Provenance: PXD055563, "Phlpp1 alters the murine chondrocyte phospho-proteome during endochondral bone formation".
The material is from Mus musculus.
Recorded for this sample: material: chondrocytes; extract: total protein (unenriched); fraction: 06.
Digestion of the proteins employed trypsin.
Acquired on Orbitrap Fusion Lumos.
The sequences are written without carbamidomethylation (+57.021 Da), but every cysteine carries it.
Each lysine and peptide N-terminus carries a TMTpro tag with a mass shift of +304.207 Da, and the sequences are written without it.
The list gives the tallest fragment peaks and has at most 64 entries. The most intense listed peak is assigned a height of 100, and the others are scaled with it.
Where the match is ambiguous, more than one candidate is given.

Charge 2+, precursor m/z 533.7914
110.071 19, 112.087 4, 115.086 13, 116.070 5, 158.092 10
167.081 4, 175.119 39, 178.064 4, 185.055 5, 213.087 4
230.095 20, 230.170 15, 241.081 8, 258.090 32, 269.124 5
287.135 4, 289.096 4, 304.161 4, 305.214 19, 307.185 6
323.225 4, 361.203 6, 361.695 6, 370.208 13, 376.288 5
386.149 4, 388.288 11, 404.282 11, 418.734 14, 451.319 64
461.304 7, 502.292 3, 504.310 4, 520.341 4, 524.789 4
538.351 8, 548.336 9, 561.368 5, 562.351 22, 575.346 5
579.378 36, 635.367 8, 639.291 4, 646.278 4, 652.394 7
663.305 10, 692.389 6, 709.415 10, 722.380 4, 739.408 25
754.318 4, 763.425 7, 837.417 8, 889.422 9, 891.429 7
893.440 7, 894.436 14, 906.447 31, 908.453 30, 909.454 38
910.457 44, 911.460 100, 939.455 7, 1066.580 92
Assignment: VGSSQER - strong
Modifications: only the fixed ones | Molecular formula: C37[13C]7H76N12[15N]2O16 | Matched intensity: 26% | Protein match: Melanotransferrin (Meltf, Q9R0R1) | Residues: 546-552 | Species: Mus musculus | Residues the ladder does not order: none
Peak identities: 1066.580: precursor | 175.119: y1 | 305.214: tag ion | 404.282: b1 | 663.305: y6 | 158.092: y1-NH3 | 548.336: b3 | 635.367: b4 | 461.304: b2 | 763.425: b5 | 376.288: a1 | 520.341: a3 | 646.278: y6-NH3 | 304.161: y2 | 287.135: y2-NH3 | 112.087: imm(R-NH3) | 524.789: precursor-H2O++